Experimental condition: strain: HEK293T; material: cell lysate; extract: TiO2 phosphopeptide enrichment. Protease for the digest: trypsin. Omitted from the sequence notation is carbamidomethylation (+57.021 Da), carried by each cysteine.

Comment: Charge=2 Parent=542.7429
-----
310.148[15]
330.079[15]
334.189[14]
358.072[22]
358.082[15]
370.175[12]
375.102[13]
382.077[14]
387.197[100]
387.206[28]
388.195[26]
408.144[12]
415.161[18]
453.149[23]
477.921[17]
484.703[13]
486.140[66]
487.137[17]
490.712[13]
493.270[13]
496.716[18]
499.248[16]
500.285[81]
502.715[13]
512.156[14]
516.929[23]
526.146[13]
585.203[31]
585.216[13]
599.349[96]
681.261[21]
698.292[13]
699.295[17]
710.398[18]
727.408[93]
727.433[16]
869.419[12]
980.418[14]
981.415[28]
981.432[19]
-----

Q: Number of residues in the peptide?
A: Its length is 8 residues.

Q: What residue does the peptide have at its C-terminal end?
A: Arginine, R.

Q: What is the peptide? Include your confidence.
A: NY[Phospho]QVLPDR 90%

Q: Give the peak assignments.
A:
- 330.079: a2
- 358.082: b2
- 370.175: y3-NH3
- 387.197: y3
- 486.140: b3
- 500.285: y4
- 585.203: b4
- 599.349: y5
- 681.261: b5-NH3
- 698.292: b5
- 727.408: y6

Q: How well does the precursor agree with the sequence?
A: Calc. m/z 542.7448, error -3.5 ppm.

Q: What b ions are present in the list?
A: b2, b3, b4 and b5.

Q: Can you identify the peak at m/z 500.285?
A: Ion: y4. m/z: 500.285. Corresponds to the last 4 residues (LPDR), charge 1+.

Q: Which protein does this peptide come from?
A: tRNA (adenine(58)-N(1))-methyltransferase non-catalytic subunit TRM6 (TRMT6, Q9UJA5), residues 432 to 439.